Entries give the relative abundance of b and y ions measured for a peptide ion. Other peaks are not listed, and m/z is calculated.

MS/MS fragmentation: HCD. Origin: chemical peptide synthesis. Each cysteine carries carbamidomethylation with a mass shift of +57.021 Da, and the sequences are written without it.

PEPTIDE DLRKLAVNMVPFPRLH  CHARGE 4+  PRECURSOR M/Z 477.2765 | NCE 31
    (156.077, 0.12) y1
    (229.118, 0.03) b2
    (261.661, 0.10) y4(2+)
    (269.161, 0.03) y2
    (313.703, 0.04) b5(2+)
    (349.221, 0.05) b6(2+)
    (383.722, 0.38) y6(2+)
    (398.756, 0.08) b7(2+)
    (425.262, 0.04) y3
    (433.256, 0.12) y7(2+)
    (455.777, 0.28) b8(2+)
    (521.297, 0.38) b9(2+)
    (522.315, 1.00) y4
    (546.648, 0.02) b14(3+)
    (555.797, 0.02) y9(2+)
    (570.832, 0.21) b10(2+)
    (584.343, 0.02) b15(3+)
    (619.358, 0.02) b11(2+)
    (626.398, 0.04) b5
    (669.383, 0.10) y5
    (697.436, 0.08) b6
    (766.436, 0.73) y6
    (796.504, 0.04) b7
    (865.504, 0.02) y7
    (910.547, 0.01) b8
    (1041.587, 0.01) b9

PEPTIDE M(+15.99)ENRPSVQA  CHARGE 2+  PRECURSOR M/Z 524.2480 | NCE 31
    (218.114, 0.23) y2
    (274.118, 0.01) b4(2+)
    (277.085, 0.08) b2
    (317.182, 0.02) y3
    (322.645, 0.02) b5(2+)
    (366.161, 0.20) b6(2+)
    (391.128, 0.03) b3
    (415.695, 0.14) b7(2+)
    (479.724, 0.16) b8(2+)
    (501.267, 0.07) y5
    (547.229, 0.18) b4
    (644.282, 0.02) b5
    (657.368, 0.04) y6
    (731.314, 0.33) b6
    (771.411, 0.18) y7
    (830.383, 1.00) b7
    (900.453, 0.07) y8
    (958.441, 0.04) b8

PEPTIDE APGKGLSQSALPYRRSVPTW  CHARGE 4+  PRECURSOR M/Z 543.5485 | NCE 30
    (169.097, 0.07) b2
    (205.097, 0.09) y1
    (370.208, 0.03) b8(2+)
    (403.198, 0.04) y3
    (413.725, 0.03) b9(2+)
    (524.319, 0.04) b6
    (581.312, 0.20) y9(2+)
    (590.332, 0.03) b17(3+)
    (611.351, 0.04) b7
    (637.854, 0.16) y10(2+)
    (649.358, 0.07) y17(3+)
    (656.366, 0.02) b19(3+)
    (668.366, 0.57) y18(3+)
    (673.372, 0.28) y11(2+)
    (700.716, 0.82) y19(3+)
    (716.888, 1.00) y12(2+)
    (780.918, 0.17) y13(2+)
    (824.434, 0.15) y14(2+)
    (880.976, 0.05) y15(2+)
    (897.479, 0.02) b10
    (901.500, 0.04) y7
    (909.487, 0.28) y16(2+)
    (1002.045, 0.04) y18(2+)

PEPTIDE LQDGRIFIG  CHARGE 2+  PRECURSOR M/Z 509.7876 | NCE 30
    (189.123, 0.12) y2
    (242.150, 0.23) b2
    (336.192, 0.02) y3
    (342.195, 0.04) b6(2+)
    (357.177, 0.03) b3
    (415.730, 0.12) b7(2+)
    (453.246, 0.05) y8(2+)
    (472.272, 0.03) b8(2+)
    (570.299, 0.05) b5
    (662.398, 0.17) y6
    (683.383, 0.08) b6
    (777.425, 1.00) y7
    (830.452, 0.41) b7
    (905.484, 0.21) y8

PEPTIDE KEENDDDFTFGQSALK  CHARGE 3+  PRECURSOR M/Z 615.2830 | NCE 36
    (147.113, 0.18) y1
    (258.145, 0.03) b2
    (260.197, 0.18) y2
    (331.234, 0.12) y3
    (375.711, 0.06) y7(2+)
    (387.187, 0.08) b3
    (418.266, 0.25) y4
    (501.230, 0.03) b4
    (546.325, 0.08) y5
    (547.717, 0.02) b9(2+)
    (603.346, 1.00) y6
    (616.257, 0.18) b5
    (731.284, 0.18) b6
    (750.414, 0.80) y7
    (846.311, 0.82) b7
    (851.462, 0.29) y8
    (993.380, 0.16) b8
    (1094.427, 0.06) b9

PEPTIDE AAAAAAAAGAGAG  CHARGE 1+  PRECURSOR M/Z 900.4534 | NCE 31
    (143.081, 0.01) b2
    (204.098, 0.01) y3
    (214.119, 0.11) b3
    (275.135, 0.02) y4
    (285.156, 0.33) b4
    (332.156, 0.03) y5
    (356.193, 0.60) b5
    (403.194, 0.07) y6
    (427.230, 1.00) b6
    (474.231, 0.08) y7
    (498.267, 0.84) b7
    (545.268, 0.03) y8
    (569.304, 0.20) b8
    (626.326, 0.42) b9
    (697.363, 0.10) b10
    (754.384, 0.12) b11
    (825.421, 0.02) b12

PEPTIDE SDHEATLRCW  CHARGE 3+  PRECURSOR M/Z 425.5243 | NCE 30
    (203.066, 0.05) b2
    (205.097, 0.38) y1
    (235.088, 0.03) b4(2+)
    (340.125, 0.30) b3
    (365.128, 0.15) y2
    (455.723, 0.20) b8(2+)
    (469.168, 0.42) b4
    (521.229, 1.00) y3
    (535.738, 0.06) b9(2+)
    (540.205, 0.38) b5
    (634.313, 0.76) y4
    (641.253, 0.15) b6
    (735.361, 0.23) y5
    (806.398, 0.08) y6
    (935.440, 0.05) y7